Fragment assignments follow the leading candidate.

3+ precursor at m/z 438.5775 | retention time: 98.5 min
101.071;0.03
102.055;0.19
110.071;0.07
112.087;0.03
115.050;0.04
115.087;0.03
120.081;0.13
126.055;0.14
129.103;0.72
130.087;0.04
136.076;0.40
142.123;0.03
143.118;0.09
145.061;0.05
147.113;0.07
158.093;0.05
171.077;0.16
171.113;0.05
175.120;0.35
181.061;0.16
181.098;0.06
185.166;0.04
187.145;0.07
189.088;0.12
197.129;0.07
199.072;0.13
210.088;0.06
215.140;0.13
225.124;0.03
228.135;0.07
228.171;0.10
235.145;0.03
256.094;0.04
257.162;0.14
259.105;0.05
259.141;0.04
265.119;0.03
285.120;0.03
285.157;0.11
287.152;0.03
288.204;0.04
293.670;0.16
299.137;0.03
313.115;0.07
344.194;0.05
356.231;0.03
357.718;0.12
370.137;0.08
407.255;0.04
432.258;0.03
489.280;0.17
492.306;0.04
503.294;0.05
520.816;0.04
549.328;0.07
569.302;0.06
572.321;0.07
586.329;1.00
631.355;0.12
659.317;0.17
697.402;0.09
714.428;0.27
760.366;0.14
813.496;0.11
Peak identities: 102.055 -> a1, 112.087 -> R-NH3 immonium, 115.050 -> int GG, 143.118 -> int GL-CO, 145.061 -> int SG, 158.093 -> y1-NH3, 171.113 -> int GL, 175.120 -> y1, 189.088 -> a2, 199.072 -> b2-H2O, 228.135 -> int GGL, 228.171 -> int VK, 256.094 -> b3-H2O, 259.105 -> int SGGG, 285.157 -> y6-NH3^2+, 288.204 -> y2, 293.670 -> y6^2+, 299.137 -> int PGGS, 313.115 -> b4-H2O, 357.718 -> y7^2+, 370.137 -> b5-H2O, 407.255 -> y8^2+, 432.258 -> y4, 489.280 -> y5, 492.306 -> y10^2+, 520.816 -> y11^2+, 549.328 -> y12^2+, 569.302 -> y6-NH3, 586.329 -> y6, 697.402 -> y7-NH3, 714.428 -> y7, 813.496 -> y8
Assignment: ESGGGLVKPGGSLR [very high, 99%]
Modifications: none
Theoretical neutral mass: 1312.7099 Da
Error: +0.6 ppm
Explained intensity: 54%
Cleavages seen: 10 of 13
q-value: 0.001
Measured neutral mass: 1312.711 Da
Peptide ends: one end was not made by the enzyme
Order taken from the database: E1-S2, G5-L6, G11-S12

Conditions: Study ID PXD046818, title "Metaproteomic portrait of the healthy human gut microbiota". The sample: organism: human gut metagenome; material: feces; clinical group: healthy. Peptides were generated by digestion with trypsin. How were the spectra acquired? On orbitrap, using HCD.